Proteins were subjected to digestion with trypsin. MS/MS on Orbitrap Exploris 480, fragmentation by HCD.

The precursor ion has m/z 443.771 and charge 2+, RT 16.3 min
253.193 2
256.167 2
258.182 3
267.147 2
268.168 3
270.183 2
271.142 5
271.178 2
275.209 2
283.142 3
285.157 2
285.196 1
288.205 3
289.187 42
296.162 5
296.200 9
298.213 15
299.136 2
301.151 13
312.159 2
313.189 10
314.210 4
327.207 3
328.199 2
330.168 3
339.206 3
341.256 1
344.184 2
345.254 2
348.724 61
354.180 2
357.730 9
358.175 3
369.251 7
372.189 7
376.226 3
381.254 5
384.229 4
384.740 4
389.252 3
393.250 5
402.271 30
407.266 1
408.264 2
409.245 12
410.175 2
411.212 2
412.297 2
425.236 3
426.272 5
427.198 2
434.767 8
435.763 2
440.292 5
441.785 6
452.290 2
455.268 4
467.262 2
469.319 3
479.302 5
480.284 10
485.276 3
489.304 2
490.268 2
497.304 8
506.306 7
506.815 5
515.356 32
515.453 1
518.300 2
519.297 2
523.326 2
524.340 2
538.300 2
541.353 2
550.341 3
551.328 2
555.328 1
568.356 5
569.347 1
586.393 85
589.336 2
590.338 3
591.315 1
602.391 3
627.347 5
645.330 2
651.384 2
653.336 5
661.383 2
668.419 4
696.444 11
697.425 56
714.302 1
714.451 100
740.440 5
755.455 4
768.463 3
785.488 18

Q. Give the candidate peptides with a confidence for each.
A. TAQALLAAK (near certain)

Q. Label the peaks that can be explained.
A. 256.167 [LAA internal] | 258.182 [y5++] | 271.142 [AQA internal] | 271.178 [y3-H2O] | 283.142 [b3-H2O] | 289.187 [y3] | 298.213 [ALL internal] | 301.151 [b3] | 313.189 [QAL internal] | 354.180 [b4-H2O] | 357.730 [y7++] | 369.251 [ALLA internal] | 372.189 [b4] | 384.740 [y8-NH3++] | 393.250 [y8++] | 402.271 [y4] | 426.272 [QALL internal] | 434.767 [precursor-H2O++] | 467.262 [b5-H2O] | 485.276 [b5] | 515.356 [y5] | 586.393 [y6] | 651.384 [b7-H2O] | 697.425 [y7-NH3] | 714.451 [y7] | 740.440 [b8] | 768.463 [y8-NH3] | 785.488 [y8]

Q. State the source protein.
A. Heat shock protein 70 family protein (MXAN_5323, Q1D1K0), residues 882 to 890.

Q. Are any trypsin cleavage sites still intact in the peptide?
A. There are none.

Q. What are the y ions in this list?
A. y3, y4, y5, y6, y7 and y8.

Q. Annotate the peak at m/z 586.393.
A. The peak at m/z 586.393 is the ion y6, which here means the last 6 residues (ALLAAK), charge 1+.